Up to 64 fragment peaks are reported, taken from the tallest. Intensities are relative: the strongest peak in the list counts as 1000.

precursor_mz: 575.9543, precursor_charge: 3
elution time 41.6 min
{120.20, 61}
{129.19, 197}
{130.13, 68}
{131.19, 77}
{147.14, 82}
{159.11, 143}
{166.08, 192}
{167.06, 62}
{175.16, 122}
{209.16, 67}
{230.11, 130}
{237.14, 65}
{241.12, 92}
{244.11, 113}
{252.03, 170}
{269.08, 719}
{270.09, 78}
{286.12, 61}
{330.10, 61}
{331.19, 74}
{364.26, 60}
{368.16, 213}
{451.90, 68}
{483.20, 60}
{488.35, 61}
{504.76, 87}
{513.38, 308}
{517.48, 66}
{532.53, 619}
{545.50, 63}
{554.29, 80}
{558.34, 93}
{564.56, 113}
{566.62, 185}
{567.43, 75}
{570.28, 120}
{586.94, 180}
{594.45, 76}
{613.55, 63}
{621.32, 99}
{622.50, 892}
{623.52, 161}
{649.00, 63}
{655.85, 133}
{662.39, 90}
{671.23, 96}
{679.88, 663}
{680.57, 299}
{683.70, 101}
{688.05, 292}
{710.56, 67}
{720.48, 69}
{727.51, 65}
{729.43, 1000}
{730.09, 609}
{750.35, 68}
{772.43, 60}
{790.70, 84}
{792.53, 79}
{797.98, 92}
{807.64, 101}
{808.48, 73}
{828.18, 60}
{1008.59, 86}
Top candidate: MHVDAFPSNPIGERR
Match confidence: 99%
Other candidates: n/a
Mods: none | Chemical formula: C74H116N24O22S | Mass error: -0.3 ppm | Bond coverage: 9 of 14 | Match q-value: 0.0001 | Order not shown by the fragments: P7-N9, P10-E13
Peak assignments:
120.20 → F immonium
166.08 → y2^2+
175.16 → y1
241.12 → a2
269.08 → b2
331.19 → y2
364.26 → y6^2+
368.16 → b3
483.20 → b4
513.38 → y9^2+
532.53 → y14^3+
554.29 → b5
570.28 → parent-H2O^3+
586.94 → y10^2+
622.50 → y11^2+
679.88 → y12^2+
720.48 → y13-H2O^2+
727.51 → y6
729.43 → y13^2+
797.98 → y14^2+

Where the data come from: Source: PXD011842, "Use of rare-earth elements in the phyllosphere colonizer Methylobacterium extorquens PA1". The origin of the sample is Methylorubrum extorquens PA1. Conditions of this sample: strain: PA1; material: bacterial cells; setting: in planta (Arabidopsis thaliana phyllosphere). For digestion, trypsin was used. Fragmentation: HCD; instrument: Orbitrap Fusion. Low-resolution MS/MS; allow 0.5 m/z on fragment masses.